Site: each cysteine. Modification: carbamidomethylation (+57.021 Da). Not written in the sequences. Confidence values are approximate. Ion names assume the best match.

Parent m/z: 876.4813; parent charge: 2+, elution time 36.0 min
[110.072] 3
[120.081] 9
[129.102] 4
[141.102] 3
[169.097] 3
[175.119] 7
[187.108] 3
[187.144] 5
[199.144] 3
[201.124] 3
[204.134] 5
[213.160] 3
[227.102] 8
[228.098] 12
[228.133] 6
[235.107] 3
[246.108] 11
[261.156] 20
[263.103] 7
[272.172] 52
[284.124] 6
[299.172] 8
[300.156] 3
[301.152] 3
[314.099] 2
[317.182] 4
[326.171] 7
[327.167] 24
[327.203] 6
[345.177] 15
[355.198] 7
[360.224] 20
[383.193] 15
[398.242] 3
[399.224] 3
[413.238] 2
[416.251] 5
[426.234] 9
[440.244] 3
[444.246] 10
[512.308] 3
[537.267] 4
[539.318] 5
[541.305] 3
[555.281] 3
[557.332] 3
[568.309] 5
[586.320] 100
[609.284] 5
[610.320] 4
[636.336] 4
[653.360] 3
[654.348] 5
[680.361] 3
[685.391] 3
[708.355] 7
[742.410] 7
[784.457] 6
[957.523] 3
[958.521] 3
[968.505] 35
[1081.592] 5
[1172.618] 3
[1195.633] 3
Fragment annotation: none made
Possible sequences: no confident match
Precursor neutral mass: 1750.948 Da

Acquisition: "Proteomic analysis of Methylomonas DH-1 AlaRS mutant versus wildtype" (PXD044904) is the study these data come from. Taxonomy: Methylomonas sp. The sample: strain: DH-1; material: cells; medium: nitrate mineral salts medium with 20% methane. Cleaved with trypsin. Instrument used: Q Exactive Plus. Fragmentation used: HCD.